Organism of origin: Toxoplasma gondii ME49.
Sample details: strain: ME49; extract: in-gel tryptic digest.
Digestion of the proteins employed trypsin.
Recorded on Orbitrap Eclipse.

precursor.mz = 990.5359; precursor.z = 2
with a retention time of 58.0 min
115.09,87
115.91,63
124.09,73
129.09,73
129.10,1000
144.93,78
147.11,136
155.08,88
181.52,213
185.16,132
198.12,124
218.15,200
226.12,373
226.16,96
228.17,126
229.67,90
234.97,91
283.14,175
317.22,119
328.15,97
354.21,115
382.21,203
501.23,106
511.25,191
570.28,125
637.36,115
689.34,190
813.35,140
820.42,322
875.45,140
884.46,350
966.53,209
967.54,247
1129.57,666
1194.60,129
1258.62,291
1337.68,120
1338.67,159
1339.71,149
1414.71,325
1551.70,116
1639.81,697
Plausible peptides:
* IVKPQGVEPTEIENEVAK, 0.99
Bonds covered: 9 of 17; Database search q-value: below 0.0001; Protein match: 40S ribosomal protein S7 (RPS7, A0A125YZ19); Location: 8-25; Protein's organism: Toxoplasma gondii; Order taken from the database: I1-V2, P4-Q5, G6-V7, P9-I12, E13-E15
Marked peaks:
147.11 → y1
218.15 → y2
317.22 → y3
689.34 → y6
1129.57 → y10
1258.62 → y11
1414.71 → y13
1639.81 → y15
820.42 → y15 2+
884.46 → y16 2+
129.10 → y1-H2O
875.45 → y16-H2O 2+
637.36 → b12-H2O 2+
185.16 → a2
198.12 → PQ-CO internal
226.12 → PQ internal
226.16 → KP internal
228.17 → VK internal
283.14 → PQG internal
328.15 → EPT internal
354.21 → KPQ internal
382.21 → PQGV internal
511.25 → PQGVE internal